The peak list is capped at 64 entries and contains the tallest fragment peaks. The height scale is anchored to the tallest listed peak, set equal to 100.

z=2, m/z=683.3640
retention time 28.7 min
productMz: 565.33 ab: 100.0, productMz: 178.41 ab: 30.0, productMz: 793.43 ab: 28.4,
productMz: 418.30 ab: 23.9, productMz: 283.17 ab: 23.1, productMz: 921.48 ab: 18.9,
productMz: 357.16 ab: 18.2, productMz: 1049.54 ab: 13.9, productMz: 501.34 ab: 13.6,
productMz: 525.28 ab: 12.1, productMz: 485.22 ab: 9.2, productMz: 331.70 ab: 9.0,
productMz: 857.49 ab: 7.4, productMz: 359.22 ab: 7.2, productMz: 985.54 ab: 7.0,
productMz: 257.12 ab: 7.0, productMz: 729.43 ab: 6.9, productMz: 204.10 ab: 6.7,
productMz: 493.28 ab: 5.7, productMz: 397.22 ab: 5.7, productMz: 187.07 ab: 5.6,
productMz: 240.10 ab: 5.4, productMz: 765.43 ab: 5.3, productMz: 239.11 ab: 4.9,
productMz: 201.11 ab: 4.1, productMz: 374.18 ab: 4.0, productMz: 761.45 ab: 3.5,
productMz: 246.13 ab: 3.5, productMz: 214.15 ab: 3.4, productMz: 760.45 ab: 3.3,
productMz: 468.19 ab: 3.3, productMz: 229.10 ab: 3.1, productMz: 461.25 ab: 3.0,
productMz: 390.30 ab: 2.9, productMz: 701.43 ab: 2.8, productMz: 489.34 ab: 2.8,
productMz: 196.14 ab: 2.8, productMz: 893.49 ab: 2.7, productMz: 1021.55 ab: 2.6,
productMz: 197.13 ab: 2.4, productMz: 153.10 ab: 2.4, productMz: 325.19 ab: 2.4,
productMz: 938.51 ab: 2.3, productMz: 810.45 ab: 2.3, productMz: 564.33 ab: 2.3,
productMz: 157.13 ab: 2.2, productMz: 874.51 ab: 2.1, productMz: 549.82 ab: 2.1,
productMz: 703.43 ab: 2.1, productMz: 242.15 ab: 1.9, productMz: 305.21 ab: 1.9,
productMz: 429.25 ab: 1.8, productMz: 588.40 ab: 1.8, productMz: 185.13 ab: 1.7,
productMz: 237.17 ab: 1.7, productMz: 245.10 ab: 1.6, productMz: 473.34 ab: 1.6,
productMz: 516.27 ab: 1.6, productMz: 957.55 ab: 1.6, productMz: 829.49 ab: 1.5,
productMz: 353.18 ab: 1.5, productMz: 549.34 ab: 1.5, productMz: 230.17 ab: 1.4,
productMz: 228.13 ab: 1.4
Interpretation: [+304.2071]-LM[+15.9949]PMQQIAN [high, 98%]
Molecular formula: C52[13C]7H101N13[15N]2O17S2
Monoisotopic mass: 1364.7117 Da
Mass error: +1.3 ppm
Intensity explained: 64%
Cleavages seen: 6 of 8
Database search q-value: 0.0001
Species: Homo sapiens
Ions assigned:
157.13: int(IA-CO)
185.13: int(IA)
187.07: y2-NH3
201.11: int(PM-CO)
204.10: y2
214.15: int(QI-CO)
229.10: int(PM)
242.15: int(QI)
245.10: int(M[+15.9949]P)
257.12: int(QQ)
305.21: tag ion
357.16: int(PMQ)
390.30: a1
418.30: b1
485.22: int(PMQQ)
501.34: b2-CH4SO
565.33: b2
729.43: b4-CH4SO
765.43: a4
793.43: b4
857.49: b5-CH4SO
893.49: a5
921.48: b5
985.54: b6-CH4SO
1021.55: a6
1049.54: b6

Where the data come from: In terms of species, the sample is from Homo sapiens. Digestion of the proteins employed trypsin. Precursors were fragmented using HCD; instrument: Orbitrap Fusion Lumos.